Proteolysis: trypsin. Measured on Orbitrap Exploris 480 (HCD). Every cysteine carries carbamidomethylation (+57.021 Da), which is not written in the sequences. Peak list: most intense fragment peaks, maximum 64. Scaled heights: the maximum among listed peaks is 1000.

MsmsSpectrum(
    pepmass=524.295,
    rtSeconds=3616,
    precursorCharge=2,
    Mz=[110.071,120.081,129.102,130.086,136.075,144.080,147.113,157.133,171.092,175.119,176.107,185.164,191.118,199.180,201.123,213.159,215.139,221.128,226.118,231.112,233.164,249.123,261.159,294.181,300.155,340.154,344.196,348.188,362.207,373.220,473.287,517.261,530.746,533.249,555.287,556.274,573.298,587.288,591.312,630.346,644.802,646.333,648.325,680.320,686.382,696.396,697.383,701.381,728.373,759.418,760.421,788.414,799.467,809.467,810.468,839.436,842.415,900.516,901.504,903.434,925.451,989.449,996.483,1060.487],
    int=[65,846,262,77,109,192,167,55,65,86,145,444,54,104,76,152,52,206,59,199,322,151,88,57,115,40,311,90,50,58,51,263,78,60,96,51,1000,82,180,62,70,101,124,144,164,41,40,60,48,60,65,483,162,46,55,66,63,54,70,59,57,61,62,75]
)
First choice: FTLIPQNSK, probability 0.99
Molecular formula: C48H78N12O14
Calculated mass: 1046.5760 Da
Share of listed intensity explained: 45%
Backbone bonds with an ion: 6 of 8
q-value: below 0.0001
Neutral mass: 1046.575 Da
Order taken from the database: P5-Q6, N7-S8
Fragment matches: {"F immonium": 120.08, "y1-H2O": 129.10, "y1-NH3": 130.09, "y1": 147.11, "internal TL": 215.14, "a2": 221.13, "internal PQ": 226.12, "b2-H2O": 231.11, "b2": 249.12, "b3-H2O": 344.20, "y3": 348.19, "b3": 362.21, "y5-H2O": 555.29, "y5-NH3": 556.27, "y5": 573.30, "y6": 686.38, "y7": 799.47, "y8": 900.52}
Likely interfering peptide: VLADLAM[+15.9949]NHPEAFK, 3+, precursor 524.60. Ions: b2 213.16, y2 294.18, y5 591.31, y6 728.37, y7 842.42, y8 989.45, y9 1060.49